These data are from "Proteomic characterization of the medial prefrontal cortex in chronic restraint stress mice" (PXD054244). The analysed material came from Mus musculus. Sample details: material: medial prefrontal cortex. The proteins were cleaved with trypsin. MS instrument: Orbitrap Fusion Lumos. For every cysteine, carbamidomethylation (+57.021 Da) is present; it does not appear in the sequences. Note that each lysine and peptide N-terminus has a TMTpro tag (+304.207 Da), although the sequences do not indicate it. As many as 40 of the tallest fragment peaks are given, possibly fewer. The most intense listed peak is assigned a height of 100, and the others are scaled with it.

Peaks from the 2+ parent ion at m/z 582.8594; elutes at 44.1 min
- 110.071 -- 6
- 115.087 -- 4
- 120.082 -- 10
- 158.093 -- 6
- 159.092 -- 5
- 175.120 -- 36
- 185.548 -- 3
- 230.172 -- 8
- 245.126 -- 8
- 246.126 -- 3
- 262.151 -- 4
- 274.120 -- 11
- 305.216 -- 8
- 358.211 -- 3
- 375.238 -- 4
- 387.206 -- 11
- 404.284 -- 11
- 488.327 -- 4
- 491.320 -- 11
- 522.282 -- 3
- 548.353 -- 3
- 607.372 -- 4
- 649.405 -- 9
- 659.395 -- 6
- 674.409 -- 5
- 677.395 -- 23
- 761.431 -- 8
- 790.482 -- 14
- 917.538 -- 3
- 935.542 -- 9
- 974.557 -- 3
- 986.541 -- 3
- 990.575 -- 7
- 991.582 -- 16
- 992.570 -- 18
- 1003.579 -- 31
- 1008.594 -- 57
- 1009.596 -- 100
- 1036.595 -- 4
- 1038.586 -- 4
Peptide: VSWIISR
Posterior probability: 99%
Molecular formula: C48[13C]7H90N12[15N]2O13; Calculated monoisotopic mass: 1163.6987 Da; Cleavages seen: 6 of 6; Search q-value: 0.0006; Observed mass: 1163.704 Da; Stretches of unproven order: none
Marked peaks:
- y1-NH3, 158.093
- Imm-W, 159.092
- y1, 175.120
- y2-NH3, 245.126
- y2, 262.151
- whole tag, 305.216
- y3-NH3, 358.211
- y3, 375.238
- int. SWI, 387.206
- b1, 404.284
- y4, 488.327
- b2, 491.320
- a3, 649.405
- b3-H2O, 659.395
- y5, 674.409
- b3, 677.395
- y6, 761.431
- b4, 790.482